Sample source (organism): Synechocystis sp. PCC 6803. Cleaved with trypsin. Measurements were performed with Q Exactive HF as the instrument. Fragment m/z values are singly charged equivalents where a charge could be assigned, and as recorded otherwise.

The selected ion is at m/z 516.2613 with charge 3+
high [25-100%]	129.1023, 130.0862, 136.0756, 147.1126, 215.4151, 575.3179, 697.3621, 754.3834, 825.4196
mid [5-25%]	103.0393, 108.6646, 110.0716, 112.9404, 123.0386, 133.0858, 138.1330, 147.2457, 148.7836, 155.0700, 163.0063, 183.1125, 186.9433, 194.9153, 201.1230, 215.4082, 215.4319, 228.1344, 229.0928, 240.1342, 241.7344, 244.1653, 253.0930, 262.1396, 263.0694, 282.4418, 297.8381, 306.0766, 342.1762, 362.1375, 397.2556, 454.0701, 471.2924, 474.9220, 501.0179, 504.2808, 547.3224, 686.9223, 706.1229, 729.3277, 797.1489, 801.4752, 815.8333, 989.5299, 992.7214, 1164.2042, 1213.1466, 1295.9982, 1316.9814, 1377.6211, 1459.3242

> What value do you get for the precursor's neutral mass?
The m/z less the proton mass (1.00728), all multiplied by 3, is 1545.762 Da.

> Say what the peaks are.
mz,ion
110.0716,imm. H
129.1023,y(1)-H2O
130.0862,y(1)-NH3
147.1126,y(1)
397.2556,y(3)
504.2808,b(4)
547.3224,a(5)
575.3179,b(5)
697.3621,y(6)
754.3834,y(7)
825.4196,y(8)

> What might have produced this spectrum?
KFDIAM[Oxidation]AGGQDHLK - high, 99%

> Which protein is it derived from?
Soluble hydrogenase 42 kD subunit (sll1559, P74281), residues 319 to 332.